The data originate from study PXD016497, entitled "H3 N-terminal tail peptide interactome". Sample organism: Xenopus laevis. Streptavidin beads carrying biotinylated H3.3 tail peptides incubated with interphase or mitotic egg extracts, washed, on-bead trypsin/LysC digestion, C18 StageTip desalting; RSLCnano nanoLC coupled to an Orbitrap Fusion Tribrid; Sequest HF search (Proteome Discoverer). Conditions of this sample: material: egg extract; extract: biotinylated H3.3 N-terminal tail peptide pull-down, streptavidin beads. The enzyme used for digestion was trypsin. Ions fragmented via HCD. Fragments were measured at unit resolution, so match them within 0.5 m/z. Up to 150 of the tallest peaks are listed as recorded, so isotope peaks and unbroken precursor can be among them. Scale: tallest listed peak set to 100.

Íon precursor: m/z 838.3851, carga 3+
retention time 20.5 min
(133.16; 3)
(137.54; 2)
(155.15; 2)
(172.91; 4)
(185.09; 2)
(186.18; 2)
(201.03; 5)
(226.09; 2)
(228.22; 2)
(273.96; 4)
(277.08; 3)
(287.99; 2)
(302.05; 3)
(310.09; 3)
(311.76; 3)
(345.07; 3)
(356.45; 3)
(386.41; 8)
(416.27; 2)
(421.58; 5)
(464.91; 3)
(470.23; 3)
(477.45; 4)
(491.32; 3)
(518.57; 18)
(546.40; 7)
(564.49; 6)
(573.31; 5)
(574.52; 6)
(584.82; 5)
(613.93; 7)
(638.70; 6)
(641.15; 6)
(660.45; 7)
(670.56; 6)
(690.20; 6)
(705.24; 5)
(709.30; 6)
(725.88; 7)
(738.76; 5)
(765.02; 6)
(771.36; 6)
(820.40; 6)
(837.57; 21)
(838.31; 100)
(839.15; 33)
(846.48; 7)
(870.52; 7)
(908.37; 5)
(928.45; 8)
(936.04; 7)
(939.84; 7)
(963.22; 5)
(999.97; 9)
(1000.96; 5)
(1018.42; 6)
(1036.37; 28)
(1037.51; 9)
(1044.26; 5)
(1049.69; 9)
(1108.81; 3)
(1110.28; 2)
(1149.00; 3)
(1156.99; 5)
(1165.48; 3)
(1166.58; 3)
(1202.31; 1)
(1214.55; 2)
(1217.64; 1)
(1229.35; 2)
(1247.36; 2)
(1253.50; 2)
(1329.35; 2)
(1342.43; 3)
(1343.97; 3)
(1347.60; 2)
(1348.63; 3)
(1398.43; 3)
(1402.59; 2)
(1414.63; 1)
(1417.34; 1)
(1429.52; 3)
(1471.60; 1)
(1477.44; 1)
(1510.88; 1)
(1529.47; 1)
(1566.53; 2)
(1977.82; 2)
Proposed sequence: AEGSAVEESSDASQEPPAPQADGKR
Probability: 99%
Elemental formula: C101H161N31O44 | Order taken from the database: A1-E2, G3-S4, E7-S10, D11-Q14, P17-A18, P19-Q20, A21-R25
Peak annotations: y10 1036.37, y10(2+) 518.57, y10 isotope 1037.51, y20(2+) 1049.69, y19(2+) 999.97, y7(2+) 386.41, y5 546.40, y7 771.36, y23(2+) 1156.99, b2 201.03, y5(2+) 273.96, b4 345.07, b14 1348.63, y9(2+) 470.23, y11 1165.48, b5 416.27, y15 1566.53, b15 1477.44